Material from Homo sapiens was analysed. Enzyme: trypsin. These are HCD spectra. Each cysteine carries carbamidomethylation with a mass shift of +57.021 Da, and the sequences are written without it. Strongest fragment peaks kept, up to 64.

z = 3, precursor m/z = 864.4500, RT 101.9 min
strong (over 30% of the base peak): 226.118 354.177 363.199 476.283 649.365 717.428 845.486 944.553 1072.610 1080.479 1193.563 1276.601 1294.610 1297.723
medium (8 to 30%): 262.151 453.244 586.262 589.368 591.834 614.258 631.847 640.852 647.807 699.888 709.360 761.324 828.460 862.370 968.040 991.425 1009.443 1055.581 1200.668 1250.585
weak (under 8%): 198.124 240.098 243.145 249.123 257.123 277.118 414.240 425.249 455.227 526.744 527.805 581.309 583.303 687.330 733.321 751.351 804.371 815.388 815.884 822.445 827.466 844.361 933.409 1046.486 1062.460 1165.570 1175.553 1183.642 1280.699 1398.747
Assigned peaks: 649.365 y11 2+ | 1297.723 y11 | 845.486 y7 | 944.553 y8 | 1072.610 y9 | 1080.479 b9 | 1276.601 b11-H2O | 363.199 y3 | 476.283 y4 | 1193.563 b10 | 226.118 int. PQ | 1294.610 b11 | 717.428 y6 | 354.177 int. PQQ | 589.368 y5 | 640.852 y11-NH3 2+ | 1009.443 b8 | 761.324 b6 | 262.151 y2 | 1200.668 y10 | 453.244 int. PQQV | 862.370 b7 | 614.258 b5 | 699.888 y12 2+ | 1055.581 y9-NH3 | 828.460 y7-NH3 | 591.834 y10-H2O 2+ | 647.807 b11 2+ | 709.360 int. PQQVQQ | 586.262 a5 | 991.425 b8-H2O | 1183.642 y10-NH3 | 815.884 b14-NH3 2+ | 277.118 b2 | 257.123 int. QQ | 687.330 b12-H2O 2+ | 1165.570 a10 | 1280.699 y11-NH3 | 198.124 int. PQ-CO | 1062.460 b9-H2O | 249.123 a2 | 527.805 y9-H2O 2+ | 1175.553 b10-H2O | 844.361 b7-H2O | 815.388 b14-H2O 2+ | 827.466 y7-H2O | 455.227 int. TPQQ | 414.240 y7-H2O 2+
Top candidate: FEEAHFTFALTPQQVQQILTSR
Estimated confidence: 0.99
Mods: none | Chemical formula: C118H179N31O35 | Calculated monoisotopic mass: 2590.3180 Da | Protein's organism: Homo sapiens | Neutral mass: 2590.328 Da | Stretches of unproven order: F1-E2, E3-H5, S21-R22